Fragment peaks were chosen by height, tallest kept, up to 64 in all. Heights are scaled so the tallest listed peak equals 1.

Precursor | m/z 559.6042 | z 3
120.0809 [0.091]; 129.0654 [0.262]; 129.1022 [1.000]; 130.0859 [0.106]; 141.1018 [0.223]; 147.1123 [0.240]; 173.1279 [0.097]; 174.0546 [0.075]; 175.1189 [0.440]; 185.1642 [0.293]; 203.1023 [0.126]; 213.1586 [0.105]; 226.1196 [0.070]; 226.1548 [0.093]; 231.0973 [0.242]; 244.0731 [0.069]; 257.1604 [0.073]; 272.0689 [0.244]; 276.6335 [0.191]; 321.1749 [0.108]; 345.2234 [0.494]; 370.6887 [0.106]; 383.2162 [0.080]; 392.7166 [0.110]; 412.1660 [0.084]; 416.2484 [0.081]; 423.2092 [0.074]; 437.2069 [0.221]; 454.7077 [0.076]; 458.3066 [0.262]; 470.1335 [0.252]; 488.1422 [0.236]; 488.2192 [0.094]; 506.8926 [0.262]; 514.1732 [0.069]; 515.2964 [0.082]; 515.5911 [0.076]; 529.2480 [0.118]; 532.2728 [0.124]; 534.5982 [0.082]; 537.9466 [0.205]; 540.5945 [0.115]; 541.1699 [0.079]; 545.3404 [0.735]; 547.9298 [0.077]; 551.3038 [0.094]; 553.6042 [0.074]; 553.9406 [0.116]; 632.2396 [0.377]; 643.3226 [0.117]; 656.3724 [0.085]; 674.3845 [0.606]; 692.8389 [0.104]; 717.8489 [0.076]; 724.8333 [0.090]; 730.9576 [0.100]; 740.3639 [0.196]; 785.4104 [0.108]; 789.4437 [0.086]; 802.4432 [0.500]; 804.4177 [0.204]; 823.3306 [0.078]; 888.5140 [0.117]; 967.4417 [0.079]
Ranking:
#1 QC[Carbamidomethyl]DTAGK[GG]QESIAVR - very high, 99%
Chemical formula: C66H113N23O26S; Calculated monoisotopic mass: 1675.7948 Da; Precursor mass error: -2.4 ppm; Organism: Mus musculus; Stretches of unproven order: Q1-A5, G6-K7, A12-V13
Annotated peaks: [(175.12, "y(1)"), (257.16, "y(2)-17"), (272.07, "b(2)-17"), (345.22, "y(3)"), (392.72, "y(7)-18^2+"), (458.31, "y(4)"), (488.14, "b(4)-17"), (545.34, "y(5)"), (551.30, "y(9)^2+"), (553.60, "precursor-18^3+"), (553.94, "precursor-18^3+ isotope"), (656.37, "y(6)-18"), (674.38, "y(6)"), (785.41, "y(7)-17"), (802.44, "y(7)")]

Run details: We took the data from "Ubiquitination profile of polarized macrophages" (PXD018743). This one is from Mus musculus. Sample details: material: macrophages; treatment: vehicle (PBS); extract: K-ε-GG ubiquitin remnant peptide enrichment. Peptides were generated by digestion with trypsin. Acquired on Q Exactive with HCD.